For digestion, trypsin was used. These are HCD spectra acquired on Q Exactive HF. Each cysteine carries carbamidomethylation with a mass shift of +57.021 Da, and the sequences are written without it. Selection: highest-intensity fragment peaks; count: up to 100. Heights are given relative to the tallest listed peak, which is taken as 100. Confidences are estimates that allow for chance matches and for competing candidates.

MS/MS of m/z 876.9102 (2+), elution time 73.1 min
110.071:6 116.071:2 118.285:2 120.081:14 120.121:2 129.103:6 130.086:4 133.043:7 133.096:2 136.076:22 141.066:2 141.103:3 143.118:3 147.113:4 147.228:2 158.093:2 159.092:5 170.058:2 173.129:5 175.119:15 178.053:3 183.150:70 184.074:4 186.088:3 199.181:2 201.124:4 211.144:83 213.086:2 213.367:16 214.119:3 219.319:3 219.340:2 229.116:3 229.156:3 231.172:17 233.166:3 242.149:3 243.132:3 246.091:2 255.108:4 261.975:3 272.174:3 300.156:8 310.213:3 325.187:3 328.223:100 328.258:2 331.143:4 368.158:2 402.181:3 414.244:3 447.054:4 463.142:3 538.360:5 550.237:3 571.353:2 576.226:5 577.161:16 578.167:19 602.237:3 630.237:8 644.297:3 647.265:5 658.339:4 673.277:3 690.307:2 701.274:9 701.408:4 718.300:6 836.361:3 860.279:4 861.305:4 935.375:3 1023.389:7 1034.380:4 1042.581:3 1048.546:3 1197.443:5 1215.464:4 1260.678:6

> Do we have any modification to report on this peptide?
No reportable modification.

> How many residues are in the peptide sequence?
16 residues.

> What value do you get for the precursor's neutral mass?
The m/z less the proton mass (1.00728), all multiplied by 2, is 1751.806 Da.

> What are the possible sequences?
NMCGLAACSSYPIPLV (prob. 99%)

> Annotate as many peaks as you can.
- y2+, 231.172
- y3+, 328.223
- y5+, 538.360
- b2+, 246.091
- b4+, 463.142
- b5+, 576.226
- b6+, 647.265
- b7+, 718.300
- b11+, 1215.464
- y3-H2O+, 310.213
- b6-NH3+, 630.237
- b7-NH3+, 701.274
- b8-NH3+, 861.305
- b10-H2O+, 1034.380
- b11-H2O+, 1197.443
- a7+, 690.307
- GLA internal, 242.149
- CGL internal, 331.143
- CGLA internal, 402.181
- immonium C(cam), 133.043
- immonium Y, 136.076

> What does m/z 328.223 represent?
m/z: 328.223 | Ion: y3+ | Description: the last 3 residues (PLV), charge 1+

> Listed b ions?
b2, b4, b5, b6, b7 and b11.

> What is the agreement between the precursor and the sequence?
The calculated m/z is 876.9095, so the error is +0.8 ppm.

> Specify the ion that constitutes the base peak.
Peak m/z 328.223 -> y3+: the last 3 residues (PLV), charge 1+.